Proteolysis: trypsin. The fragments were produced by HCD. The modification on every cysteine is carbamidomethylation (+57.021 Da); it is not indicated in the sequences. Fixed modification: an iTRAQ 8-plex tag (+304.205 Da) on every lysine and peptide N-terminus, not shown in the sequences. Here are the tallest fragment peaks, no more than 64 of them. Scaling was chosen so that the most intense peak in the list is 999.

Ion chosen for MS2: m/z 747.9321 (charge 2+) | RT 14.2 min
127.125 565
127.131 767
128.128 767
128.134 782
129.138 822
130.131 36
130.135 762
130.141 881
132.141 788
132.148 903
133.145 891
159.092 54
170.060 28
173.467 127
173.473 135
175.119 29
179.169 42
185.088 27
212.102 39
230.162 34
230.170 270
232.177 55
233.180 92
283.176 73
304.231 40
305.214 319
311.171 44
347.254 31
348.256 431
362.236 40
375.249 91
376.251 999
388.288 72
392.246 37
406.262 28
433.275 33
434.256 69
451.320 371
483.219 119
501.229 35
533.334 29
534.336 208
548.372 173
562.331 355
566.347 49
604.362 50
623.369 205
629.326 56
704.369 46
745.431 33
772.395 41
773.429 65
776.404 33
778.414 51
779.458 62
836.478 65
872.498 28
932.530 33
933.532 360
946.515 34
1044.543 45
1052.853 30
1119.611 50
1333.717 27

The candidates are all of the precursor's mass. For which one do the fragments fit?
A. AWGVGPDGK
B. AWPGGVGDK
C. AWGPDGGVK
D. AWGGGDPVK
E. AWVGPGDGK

Option B. Count the b and y ions that match: 8 for A, 12 for B, 7 for C, 6 for D and 8 for E.

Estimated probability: 0.99
Fragment matches: Imm-W at 159.09, int PGG at 212.10, tag ion at 305.21, int PGGV at 311.17, a1 at 348.26, b1 at 376.25, y1 at 451.32, int PGGVGD at 483.22, a2 at 534.34, b2 at 562.33, y2 at 566.35, y3 at 623.37, a5 at 745.43, b5 at 773.43, y5 at 779.46, y6 at 836.48, b6 at 872.50, y7 at 933.53, b8 at 1044.54, y8 at 1119.61